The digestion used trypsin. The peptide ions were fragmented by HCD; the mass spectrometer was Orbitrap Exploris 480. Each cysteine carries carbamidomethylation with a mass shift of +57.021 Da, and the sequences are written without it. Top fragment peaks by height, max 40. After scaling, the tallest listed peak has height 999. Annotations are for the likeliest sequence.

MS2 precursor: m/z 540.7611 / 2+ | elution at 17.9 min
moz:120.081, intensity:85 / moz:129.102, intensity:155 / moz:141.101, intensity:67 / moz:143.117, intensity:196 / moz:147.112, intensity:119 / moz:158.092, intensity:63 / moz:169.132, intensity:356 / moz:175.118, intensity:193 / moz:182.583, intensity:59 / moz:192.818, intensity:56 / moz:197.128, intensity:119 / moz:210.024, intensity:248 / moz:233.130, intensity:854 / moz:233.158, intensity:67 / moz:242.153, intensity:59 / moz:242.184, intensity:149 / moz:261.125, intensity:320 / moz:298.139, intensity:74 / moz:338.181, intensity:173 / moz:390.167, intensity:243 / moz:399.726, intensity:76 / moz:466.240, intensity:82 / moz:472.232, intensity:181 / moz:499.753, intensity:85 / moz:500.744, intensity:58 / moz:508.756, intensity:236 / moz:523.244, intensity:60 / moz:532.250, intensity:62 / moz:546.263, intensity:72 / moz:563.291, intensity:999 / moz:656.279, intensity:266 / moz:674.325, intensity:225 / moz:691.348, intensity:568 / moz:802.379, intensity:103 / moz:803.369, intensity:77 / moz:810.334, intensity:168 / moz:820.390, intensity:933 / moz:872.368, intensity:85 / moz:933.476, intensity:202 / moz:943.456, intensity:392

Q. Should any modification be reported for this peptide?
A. Yes. Modification(s): oxidation on M1.

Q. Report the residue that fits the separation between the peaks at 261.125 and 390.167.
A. Measured gap 129.042 versus residue mass 129.043: a match to glutamate (E).

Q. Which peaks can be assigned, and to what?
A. 175.118 = y(1) +R, 338.181 = y(2) +Y, 466.240 = y(3) +Q, 563.291 = y(4) +P, 691.348 = y(5) +Q, 820.390 = y(6) +E, 933.476 = y(7) +L, 261.125 = b(2) +M(+15.99)L, 390.167 = b(3) +E, 158.092 = y(1)-NH3, 546.263 = y(4)-NH3, 674.325 = y(5)-NH3, 802.379 = y(6)-H2O, 803.369 = y(6)-NH3, 197.128 = b(2)-CH4SO, 233.130 = a(2), 508.756 = p-CH4SO^2, 532.250 = p-NH3^2

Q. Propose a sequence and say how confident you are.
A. M(+15.99)LEQPQYR
Reliability: 99%

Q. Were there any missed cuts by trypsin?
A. Zero.